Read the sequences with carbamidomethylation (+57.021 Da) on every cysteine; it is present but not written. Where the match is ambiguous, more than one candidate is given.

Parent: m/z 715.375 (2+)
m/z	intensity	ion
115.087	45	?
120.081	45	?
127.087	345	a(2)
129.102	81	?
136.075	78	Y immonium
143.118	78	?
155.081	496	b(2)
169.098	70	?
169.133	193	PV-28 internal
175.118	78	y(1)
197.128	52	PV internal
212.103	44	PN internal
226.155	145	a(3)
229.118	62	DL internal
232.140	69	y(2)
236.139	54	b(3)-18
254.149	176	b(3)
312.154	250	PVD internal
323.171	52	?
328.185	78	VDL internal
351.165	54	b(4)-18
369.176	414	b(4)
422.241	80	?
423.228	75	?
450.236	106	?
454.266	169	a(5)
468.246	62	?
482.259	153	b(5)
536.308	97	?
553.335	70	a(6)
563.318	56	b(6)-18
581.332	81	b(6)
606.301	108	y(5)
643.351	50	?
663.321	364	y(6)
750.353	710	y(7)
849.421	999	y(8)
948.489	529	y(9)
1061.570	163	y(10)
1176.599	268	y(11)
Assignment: GPVDLVVSGPNYGR
Match confidence: near certain
Alternatives: none
Modifications: none
Formula: C63H100N18O20
Theoretical neutral mass: 1428.7361 Da
Matched intensity: 88%
Bond coverage: 10 of 13
Order taken from the database: G1-P2, P10-Y12

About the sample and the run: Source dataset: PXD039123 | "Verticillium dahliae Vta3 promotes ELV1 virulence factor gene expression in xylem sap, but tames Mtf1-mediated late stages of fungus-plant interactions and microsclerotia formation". Origin (species): Verticillium dahliae JR2. The sample: strain: JR2; material: mycelium; medium: potato dextrose medium; time: 5 days growth; extract: GFP-Trap pull-down eluate. Digest: trypsin. Measurements were performed with Q Exactive HF as the instrument. Fragment peaks have been charge-reduced to 1+ wherever their charge could be determined.